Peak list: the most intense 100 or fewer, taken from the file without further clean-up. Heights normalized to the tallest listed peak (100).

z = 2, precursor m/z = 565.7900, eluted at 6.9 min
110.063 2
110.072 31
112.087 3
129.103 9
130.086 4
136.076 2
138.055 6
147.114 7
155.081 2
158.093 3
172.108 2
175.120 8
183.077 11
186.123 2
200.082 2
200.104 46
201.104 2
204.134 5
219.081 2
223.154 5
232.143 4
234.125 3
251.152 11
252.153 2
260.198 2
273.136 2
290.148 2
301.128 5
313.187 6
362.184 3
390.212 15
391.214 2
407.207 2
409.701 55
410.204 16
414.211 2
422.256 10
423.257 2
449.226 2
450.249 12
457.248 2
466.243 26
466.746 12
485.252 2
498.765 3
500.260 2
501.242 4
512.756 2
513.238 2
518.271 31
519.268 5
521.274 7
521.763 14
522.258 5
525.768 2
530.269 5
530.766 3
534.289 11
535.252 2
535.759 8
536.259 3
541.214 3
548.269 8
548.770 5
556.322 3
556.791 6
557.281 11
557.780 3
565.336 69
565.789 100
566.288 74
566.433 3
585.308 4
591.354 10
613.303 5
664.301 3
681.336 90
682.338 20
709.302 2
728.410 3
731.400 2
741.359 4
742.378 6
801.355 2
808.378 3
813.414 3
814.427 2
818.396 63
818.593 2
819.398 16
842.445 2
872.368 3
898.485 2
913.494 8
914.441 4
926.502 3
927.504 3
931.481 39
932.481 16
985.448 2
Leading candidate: AQLHYQGTGR [99%]
PTMs: none | Mass error: +2.3 ppm | Share of listed intensity explained: 73% | Cleavages seen: 8 of 9 | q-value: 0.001 | Observed mass: 1129.565 Da | Peptide ends: one end was not made by the enzyme | Order not fixed by the main ion series: G7-T8
Ions assigned:
175.12	y1
232.14	y2
390.21	y4
518.27	y5
681.34	y6
818.40	y7
409.70	y7^2+
931.48	y8
466.24	y8^2+
530.27	y9^2+
200.10	b2
313.19	b3
450.25	b4
158.09	y1-17
500.26	y5-18
501.24	y5-17
521.76	y9-17^2+
183.08	b2-17
362.18	b6-18^2+
172.11	a2
422.26	a4
556.79	p-18^2+
557.28	p-17^2+
565.79	p^2+
223.15	LH-28 internal
251.15	LH internal
110.07	imm(H)
112.09	imm(R-17)
136.08	imm(Y)
252.15	LH internal M+1
391.21	y4 M+1
410.20	y7^2+ M+1
423.26	a4 M+1
466.75	y8^2+ M+1
530.77	y9^2+ M+1
557.78	p-17^2+ M+1
566.29	p^2+ M+1
682.34	y6 M+1
819.40	y7 M+1
932.48	y8 M+1

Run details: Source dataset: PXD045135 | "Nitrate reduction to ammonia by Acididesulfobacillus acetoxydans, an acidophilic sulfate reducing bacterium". Species: Acididesulfobacillus acetoxydans. Recorded for this sample: strain: DSM 29876; material: cells; medium: anoxic basal medium with glycerol and yeast extract; time: mid-exponential phase; treatment: nitrate as electron acceptor (20 mM nitrate). The peptides come from proteins digested with trypsin. Measured on Orbitrap Exploris 480 (HCD).